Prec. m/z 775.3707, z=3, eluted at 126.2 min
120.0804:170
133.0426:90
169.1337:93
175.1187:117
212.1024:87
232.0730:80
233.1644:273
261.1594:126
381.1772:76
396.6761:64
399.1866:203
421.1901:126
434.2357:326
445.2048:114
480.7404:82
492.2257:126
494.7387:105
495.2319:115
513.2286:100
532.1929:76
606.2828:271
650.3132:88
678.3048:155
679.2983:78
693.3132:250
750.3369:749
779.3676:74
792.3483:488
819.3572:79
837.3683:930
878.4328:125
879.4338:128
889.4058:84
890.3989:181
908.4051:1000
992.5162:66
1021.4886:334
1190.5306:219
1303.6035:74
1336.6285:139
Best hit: FIC[Carbamidomethyl]AWNPVSDLLASGSGDSTAR
Certainty: confident
Other contenders: none
Chemical formula: C100H154N28O34S
Calculated mass: 2323.0903 Da
Precursor mass error: -0.0 ppm
Intensity explained: 85%
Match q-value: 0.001
Residues whose order the peaks leave open: F1-I2, S9-D10, G17-D18, S19-A21
Peaks accounted for: 908.4051 (y10) | 837.3683 (y9) | 750.3369 (y8) | 792.3483 (b6) | 1021.4886 (y11) | 434.2357 (y4) | 233.1644 (a2) | 606.2828 (y6) | 693.3132 (y7) | 1190.5306 (b10) | 399.1866 (PVSD internal) | 890.3989 (y10-H2O) | 120.0804 (immonium F) | 678.3048 (b5) | 1336.6285 (y14) | 261.1594 (b2) | 421.1901 (b3) | 492.2257 (b4) | 175.1187 (y1) | 133.0426 (immonium C(cam)) | 650.3132 (a5) | 212.1024 (NP internal) | 889.4058 (b7) | 232.0730 (C[Carbamidomethyl]A internal) | 819.3572 (y9-H2O) | 532.1929 (C[Carbamidomethyl]AWN internal) | 1303.6035 (b11)

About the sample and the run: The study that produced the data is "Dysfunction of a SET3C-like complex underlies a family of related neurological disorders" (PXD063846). Biological source: Mus musculus. enzyme=trypsin. Peptides were fragmented with HCD.